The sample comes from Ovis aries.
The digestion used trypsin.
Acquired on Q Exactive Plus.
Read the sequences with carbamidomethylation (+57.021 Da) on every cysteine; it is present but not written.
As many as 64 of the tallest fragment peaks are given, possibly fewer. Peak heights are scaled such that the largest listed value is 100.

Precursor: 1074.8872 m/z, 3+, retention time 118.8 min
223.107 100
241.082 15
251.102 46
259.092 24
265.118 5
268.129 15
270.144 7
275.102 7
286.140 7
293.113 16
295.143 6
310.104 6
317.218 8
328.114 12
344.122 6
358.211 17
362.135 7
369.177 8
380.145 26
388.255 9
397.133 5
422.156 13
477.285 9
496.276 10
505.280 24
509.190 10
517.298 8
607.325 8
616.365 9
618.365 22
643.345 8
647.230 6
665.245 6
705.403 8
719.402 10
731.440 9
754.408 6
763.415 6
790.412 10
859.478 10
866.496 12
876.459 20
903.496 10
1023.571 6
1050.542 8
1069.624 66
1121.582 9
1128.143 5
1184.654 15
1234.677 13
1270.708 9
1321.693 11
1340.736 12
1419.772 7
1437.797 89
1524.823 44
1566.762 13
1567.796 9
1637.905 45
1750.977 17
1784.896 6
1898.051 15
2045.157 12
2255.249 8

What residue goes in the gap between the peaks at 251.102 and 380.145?
The gap equals 129.043 and corresponds to glutamate (E), which has a residue mass of 129.043.

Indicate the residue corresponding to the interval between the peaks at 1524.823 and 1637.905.
The residue mass of leucine or isoleucine (L/I) is 113.084, which matches the gap of 113.082.

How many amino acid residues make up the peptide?
The peptide has 30 residues.

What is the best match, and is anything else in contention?
SYEESSPSTPIFFILSPGVDPLKDVEALGK
Est. probability: 99%

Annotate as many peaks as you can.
{"317.218": "y3", "388.255": "y4", "517.298": "y5", "616.365": "y6", "859.478": "y8", "1069.624": "y10", "1184.654": "y11", "1340.736": "y13", "1437.797": "y14", "719.402": "y14(2+)", "1524.823": "y15", "1637.905": "y16", "1750.977": "y17", "1898.051": "y18", "2045.157": "y19", "2255.249": "y21", "1128.143": "y21(2+)", "1270.708": "y24(2+)", "251.102": "b2", "380.145": "b3", "509.190": "b4", "1419.772": "y14-H2O", "754.408": "y15-NH3(2+)", "362.135": "b3-H2O", "665.245": "b6-H2O", "223.107": "a2", "241.082": "int(EE-H2O)", "259.092": "int(EE)", "265.118": "int(YE-CO)", "268.129": "int(PST-H2O)", "275.102": "int(YE-H2O)", "286.140": "int(PST)", "293.113": "int(YE)", "295.143": "int(FF)", "358.211": "int(PIF)", "369.177": "int(PGVD)", "422.156": "int(YEE)", "496.276": "int(PSTPI)", "505.280": "int(PIFF)", "618.365": "int(PIFFI)", "643.345": "int(PSTPIF)"}

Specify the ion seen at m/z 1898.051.
The peak at m/z 1898.051 is the ion y18, which here means the last 18 residues (FILSPGVDPLKDVEALGK), charge 1+.

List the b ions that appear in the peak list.
b2, b3 and b4.

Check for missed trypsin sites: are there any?
Total missed: 1 (after K23).